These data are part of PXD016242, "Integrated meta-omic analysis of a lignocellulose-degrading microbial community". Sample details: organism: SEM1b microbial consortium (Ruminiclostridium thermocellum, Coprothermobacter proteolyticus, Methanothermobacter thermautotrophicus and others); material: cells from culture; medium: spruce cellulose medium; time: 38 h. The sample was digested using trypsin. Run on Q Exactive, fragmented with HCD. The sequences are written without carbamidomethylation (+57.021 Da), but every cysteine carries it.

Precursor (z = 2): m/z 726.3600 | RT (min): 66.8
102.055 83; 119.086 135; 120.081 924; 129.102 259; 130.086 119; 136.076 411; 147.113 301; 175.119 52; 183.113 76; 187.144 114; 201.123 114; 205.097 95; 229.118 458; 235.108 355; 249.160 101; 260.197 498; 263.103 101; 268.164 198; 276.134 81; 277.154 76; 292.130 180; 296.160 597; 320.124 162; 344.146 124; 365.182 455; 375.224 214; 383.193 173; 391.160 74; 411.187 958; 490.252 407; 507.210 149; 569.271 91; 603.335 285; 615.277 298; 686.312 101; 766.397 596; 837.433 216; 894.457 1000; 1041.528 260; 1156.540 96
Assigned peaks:
  147.113 y1
  260.197 y2
  375.224 y3
  490.252 y4
  603.335 y5
  766.397 y6
  837.433 y7
  894.457 y8
  1041.528 y9
  296.160 b3
  411.187 b4
  615.277 b6
  686.312 b7
  129.102 y1-H2O
  130.086 y1-NH3
  268.164 a3
  383.193 a4
  201.123 LD-CO internal
  205.097 FG internal
  229.118 LD internal
  235.108 AY internal
  249.160 YI-CO internal
  263.103 DF internal
  276.134 FGA internal
  277.154 YI internal
  292.130 GAY internal
  320.124 DFG internal
  344.146 IDD internal
  391.160 DFGA internal
  507.210 YIDD internal
  120.081 imm(F)
  136.076 imm(Y)
Ranking:
1. [Gln->pyro-Glu]-QALDFGAYIDDLK, 0.99
Modified residues: cyclisation to pyroglutamate on the N-terminus; Calculated monoisotopic mass: 1450.6980 Da; Intensity explained: 90%; Source protein: Thioredoxin reductase (Cthe_1946, A3DGT5); Taxon: Acetivibrio thermocellus; Neutral mass: 1450.705 Da; Order taken from the database: Q1-L3